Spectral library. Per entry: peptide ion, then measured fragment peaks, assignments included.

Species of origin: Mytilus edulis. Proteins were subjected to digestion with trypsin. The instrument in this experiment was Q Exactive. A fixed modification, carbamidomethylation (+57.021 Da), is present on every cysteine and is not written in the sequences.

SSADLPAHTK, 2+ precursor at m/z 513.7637
72.08, 136
74.06, 101 <T immonium>
83.06, 24
84.04, 172
84.08, 363 <K-NH3 immonium>
86.10, 467 <L/I immonium>
87.06, 52
101.07, 82
101.11, 23 <K immonium>
102.05, 224
104.05, 259
110.07, 636 <H immonium>
129.07, 178
129.10, 444 <y1-H2O+>
130.09, 136 <y1-NH3+>
131.08, 95 <int(SA-CO)>
131.12, 32
136.08, 31
138.07, 51
141.07, 26 <int(SA-H2O)>
141.10, 37
147.08, 477 <a2+>
147.11, 151 <y1+>
157.06, 254 <b2-H2O+>
158.10, 200
159.08, 149 <int(SA)>
167.08, 23
175.07, 405 <b2+>
175.12, 134
179.09, 22
183.08, 32
186.12, 35
187.07, 28 <int(AD)>
195.09, 39
197.10, 24
201.12, 85
203.12, 493
203.14, 38
209.10, 43 <int(AH)>
209.14, 28
226.12, 32
228.10, 237 <b3-H2O+>
231.10, 32
231.12, 74
233.13, 27
239.11, 136 <int(HT)>
248.16, 45 <y2+>
253.09, 24
261.16, 85
274.10, 195 <int(SAD)>
306.15, 134 <int(PAH)>
310.15, 21
338.14, 35
339.03, 28
343.12, 82 <b4-H2O+>
361.13, 254 <b4+>
367.21, 139 <y3-H2O+>
369.18, 23
381.66, 36
385.22, 220 <y3+>
388.11, 34
406.13, 27
407.20, 114 <int(PAHT)>
410.21, 24
425.22, 32
446.22, 30
456.26, 74 <y4+>
473.23, 29
509.21, 28
510.29, 25
522.27, 92
534.26, 27
535.30, 185 <y5-H2O+>
537.24, 29
553.31, 999 <y5+>
562.26, 26
605.30, 26
622.29, 27
638.31, 28
642.35, 27
643.36, 41
647.25, 26
648.38, 48 <y6-H2O+>
666.28, 43
666.39, 239 <y6+>
706.35, 28
707.35, 40
731.32, 121
732.56, 23
735.35, 50
754.38, 26
763.40, 40 <y7-H2O+>
781.42, 297 <y7+>
795.32, 91
830.39, 38
834.45, 32 <y8-H2O+>
852.45, 259 <y8+>
890.42, 103
1007.54, 26
1023.44, 25
Conf.: 0.99